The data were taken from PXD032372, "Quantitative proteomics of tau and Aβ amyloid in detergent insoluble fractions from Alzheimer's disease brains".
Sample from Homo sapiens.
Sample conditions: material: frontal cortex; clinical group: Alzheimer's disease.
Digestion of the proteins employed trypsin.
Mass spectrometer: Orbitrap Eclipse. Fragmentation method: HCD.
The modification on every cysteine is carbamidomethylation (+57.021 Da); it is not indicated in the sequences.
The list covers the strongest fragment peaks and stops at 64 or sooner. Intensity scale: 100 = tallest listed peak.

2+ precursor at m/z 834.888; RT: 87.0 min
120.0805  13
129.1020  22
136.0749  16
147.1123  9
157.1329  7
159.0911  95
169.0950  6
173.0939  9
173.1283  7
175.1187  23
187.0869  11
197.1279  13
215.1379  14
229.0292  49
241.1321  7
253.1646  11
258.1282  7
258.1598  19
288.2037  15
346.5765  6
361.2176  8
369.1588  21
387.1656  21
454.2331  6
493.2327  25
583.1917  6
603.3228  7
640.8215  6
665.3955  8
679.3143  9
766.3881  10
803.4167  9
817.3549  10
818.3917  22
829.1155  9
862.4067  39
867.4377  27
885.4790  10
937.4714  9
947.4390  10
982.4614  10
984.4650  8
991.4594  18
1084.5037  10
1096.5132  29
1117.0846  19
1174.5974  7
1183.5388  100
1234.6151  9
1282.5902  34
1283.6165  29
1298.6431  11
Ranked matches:
  EAWVSNDTYWELR (0.99)
Modified residues: none
Molecular formula: C76H105N19O24
Monoisotopic mass: 1667.7580 Da
Matched intensity: 45%
Bond coverage: 9 of 12
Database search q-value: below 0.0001
Organism: Homo sapiens
Observed mass: 1667.761 Da
Ion assignments:
1183.5388 → y9
159.0911 → immonium W
1282.5902 → y10
1096.5132 → y8
867.4377 → y6
175.1187 → y1
369.1588 → b3-H2O
387.1656 → b3
136.0749 → immonium Y
288.2037 → y2
766.3881 → y5
982.4614 → y7
173.0939 → a2
603.3228 → y4